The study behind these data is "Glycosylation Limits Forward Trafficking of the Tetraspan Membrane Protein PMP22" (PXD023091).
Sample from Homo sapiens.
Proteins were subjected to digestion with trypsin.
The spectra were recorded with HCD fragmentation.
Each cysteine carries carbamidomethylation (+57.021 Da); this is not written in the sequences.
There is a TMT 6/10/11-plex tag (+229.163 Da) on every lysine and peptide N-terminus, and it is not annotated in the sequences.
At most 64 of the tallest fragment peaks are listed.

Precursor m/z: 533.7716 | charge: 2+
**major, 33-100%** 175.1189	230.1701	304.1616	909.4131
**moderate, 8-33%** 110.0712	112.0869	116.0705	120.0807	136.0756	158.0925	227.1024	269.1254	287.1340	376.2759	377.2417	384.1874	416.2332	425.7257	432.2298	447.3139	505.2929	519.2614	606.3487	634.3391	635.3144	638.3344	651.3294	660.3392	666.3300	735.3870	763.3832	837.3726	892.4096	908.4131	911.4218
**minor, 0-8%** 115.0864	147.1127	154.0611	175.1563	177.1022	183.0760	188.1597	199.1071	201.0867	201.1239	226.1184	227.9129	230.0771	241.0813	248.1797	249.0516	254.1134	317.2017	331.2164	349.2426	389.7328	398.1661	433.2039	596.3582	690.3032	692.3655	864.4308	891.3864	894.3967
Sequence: SDSFPER [99%]
Mods: only the fixed ones | Elemental formula: C43[13C]4H72N11[15N]O16 | Calculated monoisotopic mass: 1065.5294 Da | Precursor error: -0.7 ppm | Measured neutral mass: 1065.529 Da | Stretches of unproven order: none
Fragment assignments:
175.1189	y1
304.1616	y2
635.3144	y5
317.2017	b1
432.2298	b2
519.2614	b3
666.3300	b4
763.3832	b5
158.0925	y1-NH3
287.1340	y2-NH3
384.1874	y3-NH3
638.3344	a4
735.3870	a5
112.0869	immonium R-NH3
120.0807	immonium F
230.1701	tag ion